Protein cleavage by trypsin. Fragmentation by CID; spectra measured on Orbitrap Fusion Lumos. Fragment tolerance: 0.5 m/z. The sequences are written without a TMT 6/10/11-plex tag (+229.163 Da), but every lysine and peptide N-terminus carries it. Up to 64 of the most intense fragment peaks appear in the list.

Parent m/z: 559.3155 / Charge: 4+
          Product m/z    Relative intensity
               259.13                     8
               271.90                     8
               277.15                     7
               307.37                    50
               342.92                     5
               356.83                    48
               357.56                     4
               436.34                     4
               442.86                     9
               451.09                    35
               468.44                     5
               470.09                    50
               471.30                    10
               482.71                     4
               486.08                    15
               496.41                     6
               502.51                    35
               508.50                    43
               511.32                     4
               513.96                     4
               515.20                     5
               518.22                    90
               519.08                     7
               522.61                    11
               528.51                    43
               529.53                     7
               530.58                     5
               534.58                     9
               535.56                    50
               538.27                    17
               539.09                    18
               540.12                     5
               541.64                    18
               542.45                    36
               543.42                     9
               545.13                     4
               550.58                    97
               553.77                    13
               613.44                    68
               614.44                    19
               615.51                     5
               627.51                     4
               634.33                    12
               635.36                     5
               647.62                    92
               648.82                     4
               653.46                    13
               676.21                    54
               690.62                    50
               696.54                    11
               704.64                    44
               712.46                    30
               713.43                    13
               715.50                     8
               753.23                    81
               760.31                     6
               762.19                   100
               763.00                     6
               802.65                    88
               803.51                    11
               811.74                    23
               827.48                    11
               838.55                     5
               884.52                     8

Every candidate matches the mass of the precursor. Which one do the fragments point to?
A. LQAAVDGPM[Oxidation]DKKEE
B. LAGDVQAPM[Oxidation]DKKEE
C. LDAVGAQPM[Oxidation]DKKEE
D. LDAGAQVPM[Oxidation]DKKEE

Select A (LQAAVDGPM[Oxidation]DKKEE).

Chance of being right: 0.99
Fragment assignments: y9²⁺ = 762.19; b4 = 613.44; y7²⁺ = 676.21; y8³⁺ = 470.09; y8²⁺ = 704.64; y9³⁺ = 508.50; b3 = 542.45; y7³⁺ = 451.09; b5 = 712.46; y10²⁺ = 811.74; b4+i = 614.44; y10³⁺ = 541.64; b5+i = 713.43; y5²⁺ = 553.77; y3 = 634.33; b6 = 827.48; b3+i = 543.42; b7²⁺ = 442.86; b3²⁺ = 271.90; b7 = 884.52; y2-H2O = 259.13; y2 = 277.15; y4²⁺ = 496.41; y3+i = 635.36; y6²⁺ = 627.51